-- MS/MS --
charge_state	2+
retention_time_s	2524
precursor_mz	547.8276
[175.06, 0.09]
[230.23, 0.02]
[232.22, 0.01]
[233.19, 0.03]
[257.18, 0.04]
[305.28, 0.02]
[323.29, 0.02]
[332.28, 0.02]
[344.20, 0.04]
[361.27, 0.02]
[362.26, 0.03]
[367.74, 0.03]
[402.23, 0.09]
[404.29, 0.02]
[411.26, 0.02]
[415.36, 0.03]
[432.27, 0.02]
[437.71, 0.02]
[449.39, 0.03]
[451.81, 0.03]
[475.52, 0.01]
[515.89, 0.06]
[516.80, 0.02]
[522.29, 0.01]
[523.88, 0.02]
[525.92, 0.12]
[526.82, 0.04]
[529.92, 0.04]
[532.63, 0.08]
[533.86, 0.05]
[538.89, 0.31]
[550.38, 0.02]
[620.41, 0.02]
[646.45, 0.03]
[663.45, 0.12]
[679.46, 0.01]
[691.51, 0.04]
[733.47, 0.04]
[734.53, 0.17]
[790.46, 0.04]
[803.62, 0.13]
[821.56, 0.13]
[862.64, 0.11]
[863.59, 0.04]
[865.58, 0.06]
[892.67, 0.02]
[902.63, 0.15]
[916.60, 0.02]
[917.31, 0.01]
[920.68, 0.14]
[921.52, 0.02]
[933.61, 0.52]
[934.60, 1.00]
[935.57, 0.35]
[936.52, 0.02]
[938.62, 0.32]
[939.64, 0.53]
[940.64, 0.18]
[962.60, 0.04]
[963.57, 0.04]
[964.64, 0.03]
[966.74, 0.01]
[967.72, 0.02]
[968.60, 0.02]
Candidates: {"[TMTpro]-GSTIASVR": "near certain, 99%"}
Elemental formula: C40[13C]7H84N12[15N]2O15
Theoretical neutral mass: 1093.6416 Da
Mass error: -0.9 ppm
Intensity explained: 27%
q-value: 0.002
Organism: Streptomyces venezuelae
Neutral mass: 1093.641 Da
Ions assigned: 175.06 = y1, 257.18 = y2-NH3, 344.20 = y3-NH3, 361.27 = y3, 362.26 = b1, 415.36 = y4-NH3, 449.39 = b2, 538.89 = precursor-H2O++, 550.38 = b3, 646.45 = y6, 663.45 = b4, 733.47 = y7, 734.53 = b5, 803.62 = b6-H2O, 821.56 = b6, 892.67 = a7, 902.63 = b7-H2O, 920.68 = b7, 921.52 = b7 isotope

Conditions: The sample material stems from Streptomyces venezuelae. Experimental condition: strain: NRRL B-65442; material: mycelium from agar colonies; time: 5 days; mixed channels: wild type and mtrA deletion, each on MYM agar and R2YE agar; genome: NZ_CP018074.1. Proteins were subjected to digestion with trypsin. For these measurements the instrument was Orbitrap Eclipse and fragmentation was done by CID. Fragments were measured at unit resolution, so match them within 0.5 m/z.